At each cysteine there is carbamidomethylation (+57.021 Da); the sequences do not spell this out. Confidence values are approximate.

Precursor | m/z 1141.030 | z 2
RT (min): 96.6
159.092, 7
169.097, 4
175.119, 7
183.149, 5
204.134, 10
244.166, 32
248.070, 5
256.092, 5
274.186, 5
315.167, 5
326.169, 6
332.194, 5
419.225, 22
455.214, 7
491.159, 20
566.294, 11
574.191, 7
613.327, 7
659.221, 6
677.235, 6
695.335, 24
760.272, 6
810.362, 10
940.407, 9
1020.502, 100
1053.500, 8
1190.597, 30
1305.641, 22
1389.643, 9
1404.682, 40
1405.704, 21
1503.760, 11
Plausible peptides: {"CSGGEWTVVDGLPIDEFSQGK": "confident"}
PTMs: only the fixed ones; Share of listed intensity explained: 66%; Bond coverage: 13 of 20; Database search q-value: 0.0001; Protein's organism: Phaeocystis antarctica; Observed mass: 2280.045 Da; Order not shown by the fragments: C1-S2, G3-E5, G11-L12, P13-I14, G20-K21
Identified fragments:
159.092	immonium W
204.134	y2
248.070	b2
315.167	y3-NH3
326.169	internal PID
332.194	y3
419.225	y4
455.214	internal PIDE
491.159	b5
566.294	y5
659.221	b6-H2O
677.235	b6
695.335	y6
760.272	b7-H2O
810.362	y7
1020.502	y9
1190.597	y11
1305.641	y12
1503.760	y14

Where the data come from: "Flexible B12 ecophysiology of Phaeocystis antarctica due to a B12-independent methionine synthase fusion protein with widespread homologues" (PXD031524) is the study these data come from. Sample source (organism): Phaeocystis antarctica. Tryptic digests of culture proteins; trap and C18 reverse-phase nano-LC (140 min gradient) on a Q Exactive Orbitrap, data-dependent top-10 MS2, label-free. The peptides result from digestion with trypsin. Which instrument? Q Exactive.